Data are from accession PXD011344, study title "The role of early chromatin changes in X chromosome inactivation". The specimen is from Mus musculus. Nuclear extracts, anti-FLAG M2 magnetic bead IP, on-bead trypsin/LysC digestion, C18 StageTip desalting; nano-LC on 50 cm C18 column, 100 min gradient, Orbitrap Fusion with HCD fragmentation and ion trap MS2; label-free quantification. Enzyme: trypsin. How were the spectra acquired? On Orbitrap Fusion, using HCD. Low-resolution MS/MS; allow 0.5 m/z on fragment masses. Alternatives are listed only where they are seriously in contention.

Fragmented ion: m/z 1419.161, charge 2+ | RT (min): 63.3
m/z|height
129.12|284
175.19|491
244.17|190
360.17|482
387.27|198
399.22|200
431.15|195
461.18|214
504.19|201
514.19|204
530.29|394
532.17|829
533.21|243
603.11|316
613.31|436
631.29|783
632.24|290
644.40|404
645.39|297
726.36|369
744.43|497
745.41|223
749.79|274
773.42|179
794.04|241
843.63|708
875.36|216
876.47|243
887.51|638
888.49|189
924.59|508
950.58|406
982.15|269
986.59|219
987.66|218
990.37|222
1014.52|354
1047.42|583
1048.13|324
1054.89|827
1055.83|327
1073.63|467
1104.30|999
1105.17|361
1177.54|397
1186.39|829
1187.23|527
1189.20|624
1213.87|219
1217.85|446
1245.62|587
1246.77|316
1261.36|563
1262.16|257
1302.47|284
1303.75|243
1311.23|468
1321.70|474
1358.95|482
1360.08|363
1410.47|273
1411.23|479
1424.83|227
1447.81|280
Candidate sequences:
#1 TDEDAVLMDGLTESDTASVNENGLGKR (prob. 0.99)
Chemical formula: C114H189N33O49S
Monoisotopic mass: 2836.3033 Da
Intensity explained: 53%
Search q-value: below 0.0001
Source protein: Isoform A of RNA-binding protein FXR1 (Fxr1, Q61584-2)
Protein positions: 511-537
Precursor neutral mass: 2836.307 Da
What each peak is:
- y1, 175.19
- y3, 360.17
- b4, 461.18
- a5, 504.19
- b5-H2O, 514.19
- y5, 530.29
- b5, 532.17
- b5 iso1, 533.21
- b6-H2O, 613.31
- b6, 631.29
- b6 iso1, 632.24
- y6, 644.40
- b7-H2O, 726.36
- b7, 744.43
- b7 iso1, 745.41
- y7, 773.42
- b8, 875.36
- y8, 887.51
- y8 iso1, 888.49
- y18 2+, 924.59
- y19 2+, 982.15
- y9, 986.59
- b9, 990.37
- b10, 1047.42
- y10, 1073.63
- y21 2+, 1104.30
- y23 2+, 1189.20
- y12, 1245.62
- y12 iso1, 1246.77
- y25 2+, 1311.23
- precursor-H2O 2+, 1410.47
- y14, 1447.81